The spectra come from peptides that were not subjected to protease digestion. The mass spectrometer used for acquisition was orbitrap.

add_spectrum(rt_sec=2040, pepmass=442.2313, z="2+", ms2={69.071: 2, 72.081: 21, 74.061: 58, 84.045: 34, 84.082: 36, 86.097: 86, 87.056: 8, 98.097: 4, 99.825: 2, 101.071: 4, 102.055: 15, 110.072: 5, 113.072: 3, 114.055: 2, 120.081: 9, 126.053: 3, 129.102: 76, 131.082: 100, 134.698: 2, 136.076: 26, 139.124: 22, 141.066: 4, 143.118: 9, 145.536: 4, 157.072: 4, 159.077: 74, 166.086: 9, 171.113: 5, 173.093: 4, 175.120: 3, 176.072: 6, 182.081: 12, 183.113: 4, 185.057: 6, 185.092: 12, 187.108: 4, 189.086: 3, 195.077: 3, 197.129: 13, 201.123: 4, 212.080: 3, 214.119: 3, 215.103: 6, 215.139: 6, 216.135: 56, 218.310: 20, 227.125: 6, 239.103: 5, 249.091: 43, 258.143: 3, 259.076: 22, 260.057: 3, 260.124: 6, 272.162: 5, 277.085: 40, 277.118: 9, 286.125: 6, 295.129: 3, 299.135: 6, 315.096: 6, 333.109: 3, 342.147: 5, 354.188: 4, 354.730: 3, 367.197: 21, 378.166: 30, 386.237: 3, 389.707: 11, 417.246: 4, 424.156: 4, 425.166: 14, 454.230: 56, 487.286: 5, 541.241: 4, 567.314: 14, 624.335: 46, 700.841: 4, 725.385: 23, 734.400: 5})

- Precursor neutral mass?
  882.448 Da [(m/z − 1.00728) × 2].

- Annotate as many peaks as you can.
  immonium T 74.061, immonium K-NH3 84.082, immonium L/I 86.097, a2 131.082, immonium Y 136.076, b2-H2O 141.066, internal GL-CO 143.118, b2 159.077, internal GL 171.113, internal AT 173.093, y1 182.081, internal LS-H2O 183.113, internal LS 201.123, internal SK 216.135, y2 239.103, internal GLS 258.143, b3 260.124, internal TGL 272.162, b4-H2O 299.135, y7-H2O^2 354.188, y3 367.197, internal GLSK 386.237, y8-H2O^2 389.707, y4 454.230, y5 567.314, y6 624.335, y7 725.385

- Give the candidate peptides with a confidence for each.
  SATGLSKGY, 99%

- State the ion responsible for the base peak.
  Assignment for m/z 131.082: a2, i.e. the first 2 residues (SA), charge 1+, minus CO.

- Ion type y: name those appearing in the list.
  y1, y2, y3, y4, y5, y6 and y7.

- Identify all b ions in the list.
  b2 and b3.